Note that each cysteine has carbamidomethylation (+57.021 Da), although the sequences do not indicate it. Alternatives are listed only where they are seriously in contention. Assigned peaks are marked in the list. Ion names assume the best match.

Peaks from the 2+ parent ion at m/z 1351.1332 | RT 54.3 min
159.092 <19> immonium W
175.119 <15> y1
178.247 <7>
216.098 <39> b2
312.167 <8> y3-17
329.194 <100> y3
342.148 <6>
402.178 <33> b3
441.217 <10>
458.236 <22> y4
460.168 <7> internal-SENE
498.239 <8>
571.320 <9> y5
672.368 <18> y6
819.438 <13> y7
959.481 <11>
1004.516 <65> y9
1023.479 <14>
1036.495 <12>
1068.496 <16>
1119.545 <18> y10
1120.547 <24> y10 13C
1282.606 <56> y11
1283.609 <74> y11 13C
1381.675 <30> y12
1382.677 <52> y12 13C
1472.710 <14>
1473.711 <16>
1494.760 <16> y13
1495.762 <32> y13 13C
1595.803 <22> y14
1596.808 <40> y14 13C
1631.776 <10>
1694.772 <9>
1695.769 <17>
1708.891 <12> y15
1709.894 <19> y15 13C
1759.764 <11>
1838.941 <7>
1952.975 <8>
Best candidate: SQWMSENELTLVYDGQFTLEPGR picked at isotope +1
Reliability: likely, 80%
Lower-ranked matches: SQWMSENELTLVYDGEFTLEPGR (unlikely, 10%)
More than one peptide fits the precursor and some of the fragments.
Observed mass: 2700.252 Da (M+1 peak)

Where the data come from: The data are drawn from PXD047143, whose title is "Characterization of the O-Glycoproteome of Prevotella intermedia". Sample: Prevotella intermedia ATCC 25611 = DSM 20706. Sample conditions: strain: ATCC 25611. The peptides result from digestion with trypsin. The experiment used Orbitrap Fusion Lumos as its mass spectrometer.